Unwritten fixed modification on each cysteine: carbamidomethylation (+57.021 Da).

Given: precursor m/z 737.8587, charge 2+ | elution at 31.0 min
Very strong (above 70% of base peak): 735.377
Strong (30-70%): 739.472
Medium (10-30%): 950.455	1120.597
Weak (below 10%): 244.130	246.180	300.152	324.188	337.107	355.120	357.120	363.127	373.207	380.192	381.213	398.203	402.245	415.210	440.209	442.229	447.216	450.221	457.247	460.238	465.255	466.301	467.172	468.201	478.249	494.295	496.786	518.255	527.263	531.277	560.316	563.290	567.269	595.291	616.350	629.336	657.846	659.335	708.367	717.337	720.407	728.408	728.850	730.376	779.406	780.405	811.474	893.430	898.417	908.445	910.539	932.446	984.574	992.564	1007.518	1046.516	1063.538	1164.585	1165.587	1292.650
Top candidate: CGHLVEAEQYIR - 99%
Modified residues: only the fixed ones | Formula: C63H99N19O20S | Monoisotopic mass: 1473.7034 Da | Precursor mass error: -0.4 ppm | Intensity explained: 17% | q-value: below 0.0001 | Observed mass: 1473.703 Da
Labelled peaks: 708.37 y5, 779.41 y6, 908.45 y7, 1007.52 y8, 1120.60 y9, 629.34 y10^2, 657.85 y11^2, 355.12 b3, 468.20 b4, 567.27 b5, 337.11 b3-18, 440.21 a4, 728.85 parent-18^2

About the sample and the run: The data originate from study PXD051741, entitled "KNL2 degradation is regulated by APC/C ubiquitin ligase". This sample is of Arabidopsis thaliana origin. The sample: extract: IgG bead affinity purification, in-gel tryptic digest. Cleavage enzyme: trypsin. Spectrometer: maXis.